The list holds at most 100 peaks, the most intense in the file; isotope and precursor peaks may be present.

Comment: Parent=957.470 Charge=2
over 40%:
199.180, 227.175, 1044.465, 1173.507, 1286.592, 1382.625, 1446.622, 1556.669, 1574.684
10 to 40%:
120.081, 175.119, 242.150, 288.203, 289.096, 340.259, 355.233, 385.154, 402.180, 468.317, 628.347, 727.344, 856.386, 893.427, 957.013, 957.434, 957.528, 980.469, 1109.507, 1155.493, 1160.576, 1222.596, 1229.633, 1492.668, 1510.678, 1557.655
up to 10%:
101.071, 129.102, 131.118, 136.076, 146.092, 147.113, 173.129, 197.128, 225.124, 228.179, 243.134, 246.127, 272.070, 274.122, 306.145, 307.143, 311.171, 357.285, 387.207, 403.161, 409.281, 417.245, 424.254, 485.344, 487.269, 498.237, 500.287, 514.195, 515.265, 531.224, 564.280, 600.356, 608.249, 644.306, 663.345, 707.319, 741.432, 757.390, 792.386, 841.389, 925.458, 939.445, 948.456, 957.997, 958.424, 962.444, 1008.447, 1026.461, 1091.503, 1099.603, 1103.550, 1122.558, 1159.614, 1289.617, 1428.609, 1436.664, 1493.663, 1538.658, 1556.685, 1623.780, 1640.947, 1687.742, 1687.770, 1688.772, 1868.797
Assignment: LLIQC[+57.0215]LESTEYM[+15.9949]EIR
Match probability: 0.99
Other contenders: none in contention
Mods: carbamidomethylation on C5 and oxidation on M12
Molecular formula: C82H136N20O28S2
Theoretical neutral mass: 1912.9274 Da
Share of listed intensity explained: 73%
Precursor neutral mass: 1912.925 Da
Peaks accounted for: y11 = 1446.622, y9 = 1173.507, b2 = 227.175, y8 = 1044.465, y10 = 1286.592, y12 = 1574.684, y12-H2O = 1556.669, a2 = 199.180, y11-CH4SO = 1382.625, int IQ = 242.150, y9-CH4SO = 1109.507, y8-CH4SO = 980.469, y5 = 727.344, int IQC[+57.0215] = 402.180, y10-CH4SO = 1222.596, y6 = 856.386, y12-CH4SO = 1510.678, y1 = 175.119, b5 = 628.347, b3 = 340.259, int QC[+57.0215] = 289.096, y2 = 288.203, int LIQ = 355.233, y9-H2O = 1155.493, b4 = 468.317, int LIQC[+57.0215] = 515.265, y4 = 564.280, immonium Q = 101.071, int C[+57.0215]L = 274.122, y3 = 417.245, y11-H2O = 1428.609, immonium Y = 136.076, y5-CH4SO = 663.345, y6-CH4SO = 792.386, int LE = 243.134, int QC[+57.0215]LE = 531.224, y13 = 1687.770, b6 = 741.432, int C[+57.0215]L-CO = 246.127, p-H2O²⁺ = 948.456, b2 iso1 = 228.179, y13 iso1 = 1688.772, int LE-H2O = 225.124, y8-H2O = 1026.461, a5 = 600.356

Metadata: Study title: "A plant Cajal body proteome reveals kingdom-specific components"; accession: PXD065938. Source species: Nicotiana benthamiana. Sample conditions: material: leaf nuclear fractions and isolated Cajal bodies; extract: fluorescence-activated sorted nuclei and particles, crosslink reversed; method: label-free, Orbitrap Exploris 480, top20 HCD; pooled peak list. Cleavage enzyme: trypsin. These are deconvoluted peaks, so an ion of higher charge, the precursor included, can appear at its 1+ m/z.